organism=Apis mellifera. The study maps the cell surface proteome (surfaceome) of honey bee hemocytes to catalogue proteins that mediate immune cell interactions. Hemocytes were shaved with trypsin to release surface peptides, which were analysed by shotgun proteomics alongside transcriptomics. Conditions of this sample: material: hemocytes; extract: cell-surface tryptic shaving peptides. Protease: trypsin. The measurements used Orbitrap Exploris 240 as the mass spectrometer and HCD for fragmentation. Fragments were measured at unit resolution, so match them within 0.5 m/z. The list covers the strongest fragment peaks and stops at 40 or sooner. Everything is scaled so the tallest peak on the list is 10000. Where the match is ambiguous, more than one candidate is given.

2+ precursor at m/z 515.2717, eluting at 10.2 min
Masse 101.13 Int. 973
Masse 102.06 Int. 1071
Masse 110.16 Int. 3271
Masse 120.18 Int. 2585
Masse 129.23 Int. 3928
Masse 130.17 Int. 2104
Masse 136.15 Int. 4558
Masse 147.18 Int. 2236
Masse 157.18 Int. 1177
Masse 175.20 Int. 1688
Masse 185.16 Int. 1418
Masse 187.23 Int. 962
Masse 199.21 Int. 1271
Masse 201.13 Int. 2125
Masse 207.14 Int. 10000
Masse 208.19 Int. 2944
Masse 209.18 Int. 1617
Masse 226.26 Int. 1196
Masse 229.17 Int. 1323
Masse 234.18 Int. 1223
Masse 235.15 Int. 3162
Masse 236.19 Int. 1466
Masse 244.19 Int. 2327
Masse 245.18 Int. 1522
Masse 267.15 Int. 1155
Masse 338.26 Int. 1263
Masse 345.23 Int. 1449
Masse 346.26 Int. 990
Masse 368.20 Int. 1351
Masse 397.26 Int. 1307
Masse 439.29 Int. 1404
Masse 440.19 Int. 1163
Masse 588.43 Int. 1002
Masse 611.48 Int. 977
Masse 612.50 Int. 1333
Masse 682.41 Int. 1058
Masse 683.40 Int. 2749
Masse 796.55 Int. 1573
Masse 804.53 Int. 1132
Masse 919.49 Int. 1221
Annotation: {"immonium H": 110.16, "immonium F": 120.18, "y1-H2O": 129.23, "y1": 147.18, "a2": 207.14, "y2-H2O": 226.26, "b2": 235.15, "y2": 244.19, "y3": 345.23, "y5": 611.48, "y6": 682.41}
Best match: SFIAHETPK (prob. 99%)
PTMs: none | Elemental formula: C47H72N12O14 | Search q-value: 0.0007 | Protein match: Basement membrane-specific heparan sulfate proteoglycan core protein isoform X32 (LOC409722, A0A7M7MMJ1) | Residues: 3632-3640 | Taxon: Apis mellifera | Observed mass: 1028.529 Da | Order taken from the database: S1-F2, H5-E6